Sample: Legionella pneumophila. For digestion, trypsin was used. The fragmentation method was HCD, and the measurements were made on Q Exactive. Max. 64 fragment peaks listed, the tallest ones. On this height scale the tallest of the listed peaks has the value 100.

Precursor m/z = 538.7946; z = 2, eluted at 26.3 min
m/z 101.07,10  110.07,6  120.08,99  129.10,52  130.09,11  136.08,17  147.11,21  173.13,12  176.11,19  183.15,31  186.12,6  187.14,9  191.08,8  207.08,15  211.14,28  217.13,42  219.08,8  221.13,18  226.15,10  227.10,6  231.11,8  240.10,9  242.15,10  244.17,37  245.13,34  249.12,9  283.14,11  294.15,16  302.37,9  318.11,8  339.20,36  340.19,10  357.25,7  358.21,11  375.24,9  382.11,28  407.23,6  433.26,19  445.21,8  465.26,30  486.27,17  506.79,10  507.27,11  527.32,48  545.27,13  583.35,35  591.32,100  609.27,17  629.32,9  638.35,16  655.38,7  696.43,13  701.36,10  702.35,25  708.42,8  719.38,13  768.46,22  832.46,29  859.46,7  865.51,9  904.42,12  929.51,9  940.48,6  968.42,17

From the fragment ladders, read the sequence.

The neutral mass is 1075.575 Da for the 2+ precursor at m/z 538.7946.

The y ions, taken from the C-terminus, build up from water plus a proton (19.018):
y1 147.11: +128.09 = K
y2 294.15: +147.04 = M(+15.99)
y3 407.23: +113.08 = L/I
y5 591.32: +184.09 = maybe P + S; order not shown
y6 719.38: +128.06 = Q
y7 832.46: +113.08 = L/I
y8 929.51: +97.05 = P
Difference between MH+ and the last y ion: 147.07 = F

The b ions, taken from the N-terminus, build up from a proton (1.007):
b2 245.13: +244.12 = maybe F + P, or L/I + M; order not shown
b3 358.21: +113.08 = L/I
b4 486.27: +128.06 = Q

The steps fix FPLQ<184.09>LM(ox)K, where a mass stands for residues that they leave open. Mass does not tell L from I, so L stands for either.

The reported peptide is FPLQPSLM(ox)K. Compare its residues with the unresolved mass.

184.09 = PS (calculated 184.085)
Calculated mass 1075.574 Da; observed 1075.575 Da.

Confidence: 0.99
Assigned peaks: y1 = 147.11, y2 = 294.15, y3 = 407.23, y5 = 591.32, y6 = 719.38, y7 = 832.46, y8 = 929.51, y8++ = 465.26, b2 = 245.13, b3 = 358.21, b4 = 486.27, y1-H2O = 129.10, y1-NH3 = 130.09, y5-CH4SO = 527.32, y6-CH4SO = 655.38, y6-H2O = 701.36, y6-NH3 = 702.35, y7-CH4SO = 768.46, y8-CH4SO = 865.51, y8-CH4SO++ = 433.26, a2 = 217.13, precursor-CH4SO++ = 506.79, int. PLQ = 339.20, int. PSLM(ox) = 445.21, imm. Q = 101.07, imm. F = 120.08